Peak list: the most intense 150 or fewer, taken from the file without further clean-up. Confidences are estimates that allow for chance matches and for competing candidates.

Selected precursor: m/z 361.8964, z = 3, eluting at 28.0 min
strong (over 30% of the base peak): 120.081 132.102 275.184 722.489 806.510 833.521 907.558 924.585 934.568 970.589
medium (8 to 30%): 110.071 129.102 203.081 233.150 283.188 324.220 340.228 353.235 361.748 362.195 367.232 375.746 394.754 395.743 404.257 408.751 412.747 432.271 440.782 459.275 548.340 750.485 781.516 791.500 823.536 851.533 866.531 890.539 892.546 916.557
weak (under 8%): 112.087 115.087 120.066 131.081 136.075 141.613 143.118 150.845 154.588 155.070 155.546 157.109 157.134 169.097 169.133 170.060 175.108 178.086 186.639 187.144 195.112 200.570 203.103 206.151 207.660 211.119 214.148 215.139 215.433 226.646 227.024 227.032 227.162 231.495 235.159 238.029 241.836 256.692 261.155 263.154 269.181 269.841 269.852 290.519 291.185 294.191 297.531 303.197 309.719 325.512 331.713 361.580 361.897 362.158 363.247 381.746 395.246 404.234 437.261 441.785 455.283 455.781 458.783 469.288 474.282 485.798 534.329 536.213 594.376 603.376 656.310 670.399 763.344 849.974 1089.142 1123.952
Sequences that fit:
- RRRLPATTL (very high, 99%)
Theoretical neutral mass: 1082.6673 Da | Precursor error: +0.1 ppm | Intensity explained: 30% | Bond coverage: 6 of 8 | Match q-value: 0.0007 | Protein match: Succinate dehydrogenase [ubiquinone] iron-sulfur subunit, mitochondrial (SDHB, P21912) | Residues: 10-18 | Taxon: Homo sapiens | Precursor neutral mass: 1082.667 Da
Identified fragments: 112.087 immonium R-NH3; 132.102 y1; 157.109 b2^2; 215.139 y2-H2O; 226.646 b3-NH3^2; 233.150 y2; 235.159 b3^2; 283.188 b4-NH3^2; 331.713 b5-NH3^2; 340.228 b5^2; 361.897 p^3; 367.232 b6-NH3^2; 375.746 b6^2; 455.283 y8-H2O^2; 455.781 y8-NH3^2; 722.489 a6; 750.485 b6; 823.536 a7; 833.521 b7-H2O; 851.533 b7; 934.568 b8-H2O

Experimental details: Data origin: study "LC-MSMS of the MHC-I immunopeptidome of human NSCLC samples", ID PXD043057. Taxon: Homo sapiens. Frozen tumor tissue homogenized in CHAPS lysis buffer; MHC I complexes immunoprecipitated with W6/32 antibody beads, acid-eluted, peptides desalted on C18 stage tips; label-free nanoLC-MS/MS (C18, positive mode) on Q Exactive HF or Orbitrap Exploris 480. Experimental condition: material: lung tumor tissue; clinical group: non-small cell lung carcinoma; extract: MHC class I immunoprecipitation (W6/32), eluted peptides. Protease: none.